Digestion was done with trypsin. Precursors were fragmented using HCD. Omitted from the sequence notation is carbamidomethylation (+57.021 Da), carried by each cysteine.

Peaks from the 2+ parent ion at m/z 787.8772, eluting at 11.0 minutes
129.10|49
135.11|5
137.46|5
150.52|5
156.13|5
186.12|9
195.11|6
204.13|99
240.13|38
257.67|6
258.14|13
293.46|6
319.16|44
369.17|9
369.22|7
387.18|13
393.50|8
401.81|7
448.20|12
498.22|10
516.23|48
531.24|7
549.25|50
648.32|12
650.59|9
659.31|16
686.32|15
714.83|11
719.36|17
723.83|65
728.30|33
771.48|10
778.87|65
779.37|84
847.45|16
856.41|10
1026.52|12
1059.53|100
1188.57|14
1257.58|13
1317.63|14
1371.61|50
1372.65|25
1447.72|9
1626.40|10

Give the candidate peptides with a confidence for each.
KEEEPDKAVTEDGK
Confidence: very strong

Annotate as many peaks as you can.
[(129.10, "y1-H2O"), (186.12, "y2-H2O"), (204.13, "y2"), (240.13, "b2-H2O"), (258.14, "b2"), (319.16, "y3"), (369.17, "b3-H2O"), (387.18, "b3"), (448.20, "y4"), (498.22, "b4-H2O"), (516.23, "b4"), (531.24, "y5-H2O"), (549.25, "y5"), (648.32, "y6"), (659.31, "y12++"), (686.32, "b12++"), (714.83, "b13++"), (719.36, "y7"), (723.83, "y13++"), (728.30, "b6"), (778.87, "precursor-H2O++"), (779.37, "precursor-NH3++"), (847.45, "y8"), (856.41, "b7"), (1026.52, "b9"), (1059.53, "y10"), (1188.57, "y11"), (1317.63, "y12")]

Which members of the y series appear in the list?
y2, y3, y4, y5, y6, y7, y8, y10, y11, y12 and y13.

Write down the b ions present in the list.
b2, b3, b4, b6, b7, b9, b12 and b13.

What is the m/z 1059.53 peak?
That's y10 at m/z 1059.53, in other words the last 10 residues (PDKAVTEDGK), charge 1+.